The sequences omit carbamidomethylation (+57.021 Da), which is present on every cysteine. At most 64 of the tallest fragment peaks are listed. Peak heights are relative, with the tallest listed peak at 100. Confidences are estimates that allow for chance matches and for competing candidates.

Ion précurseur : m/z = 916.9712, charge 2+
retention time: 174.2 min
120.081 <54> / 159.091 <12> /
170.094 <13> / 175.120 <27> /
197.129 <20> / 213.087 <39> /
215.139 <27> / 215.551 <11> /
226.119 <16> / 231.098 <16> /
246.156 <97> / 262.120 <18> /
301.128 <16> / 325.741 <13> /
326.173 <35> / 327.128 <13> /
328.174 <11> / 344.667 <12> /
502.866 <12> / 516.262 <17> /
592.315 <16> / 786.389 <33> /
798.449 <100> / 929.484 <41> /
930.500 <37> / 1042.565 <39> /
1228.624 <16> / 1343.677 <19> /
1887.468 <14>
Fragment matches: 175.120 y1, 246.156 y2, 798.449 y7, 929.484 y8, 1042.565 y9, 231.098 b2, 213.087 b2-H2O, 326.173 b3-H2O, 197.129 internal PV, 215.139 internal TL, 262.120 internal FN, 301.128 internal NW, 120.081 imm. F, 159.091 imm. W
Leading candidate: ETLFNWLMPVIQDAR (prob. 0.90)
Mods: none; Chemical formula: C84H129N21O23S; Explained intensity: 68%; Bond coverage: 6 of 14; Source protein: Ribosomal RNA small subunit methyltransferase D (PMI3604, B4EX03); Residues: 42-56; Species: Proteus mirabilis; Neutral mass: 1831.928 Da

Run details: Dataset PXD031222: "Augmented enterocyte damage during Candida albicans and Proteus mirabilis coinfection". Species listed for the study: Candida albicans and Proteus mirabilis HI4320. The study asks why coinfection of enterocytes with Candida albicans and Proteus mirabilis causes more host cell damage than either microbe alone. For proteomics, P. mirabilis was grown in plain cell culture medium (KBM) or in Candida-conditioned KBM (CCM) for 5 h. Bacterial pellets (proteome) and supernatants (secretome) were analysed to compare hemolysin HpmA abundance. The protein sample was treated with trypsin for digestion. Analysis was carried out on Q Exactive HF.